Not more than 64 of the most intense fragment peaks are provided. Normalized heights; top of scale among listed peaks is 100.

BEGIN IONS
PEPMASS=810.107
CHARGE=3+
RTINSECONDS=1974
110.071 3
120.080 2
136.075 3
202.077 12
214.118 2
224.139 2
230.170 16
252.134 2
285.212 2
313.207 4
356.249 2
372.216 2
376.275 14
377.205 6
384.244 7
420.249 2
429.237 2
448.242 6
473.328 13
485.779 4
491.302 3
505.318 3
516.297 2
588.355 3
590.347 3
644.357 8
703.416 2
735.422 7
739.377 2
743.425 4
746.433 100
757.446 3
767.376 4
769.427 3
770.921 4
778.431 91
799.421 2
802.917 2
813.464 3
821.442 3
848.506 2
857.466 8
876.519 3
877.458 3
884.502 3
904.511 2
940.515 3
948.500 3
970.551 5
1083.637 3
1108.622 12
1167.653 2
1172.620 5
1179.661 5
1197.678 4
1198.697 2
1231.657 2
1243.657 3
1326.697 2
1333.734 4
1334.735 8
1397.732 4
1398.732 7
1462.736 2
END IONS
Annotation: 230.17: intact tag, 376.28: y1, 473.33: y2, 516.30: b3, 644.36: b4, 743.43: b5, 857.47: b6, 877.46: y6, 948.50: y7, 970.55: b7, 1083.64: b8, 1179.66: b9-H2O, 1197.68: b9, 1231.66: y10
Suggested sequence: (+229.16)-QSAQVNLLNPSVAGSMEPK(+229.16), 0.55; alternatively (+229.16)-QSAQVNLLNPSVAGAM(+15.99)EPK(+229.16), 0.15; alternatively (+229.16)-QSAQVNILNPSVAGAM(+15.99)EPK(+229.16), 0.15
Neutral mass: 2427.299 Da

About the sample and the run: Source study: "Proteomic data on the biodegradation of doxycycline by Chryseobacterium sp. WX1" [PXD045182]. The origin of the sample is Chryseobacterium sp. P567. The digest was prepared with trypsin. Measured on Orbitrap Exploris 480 (HCD).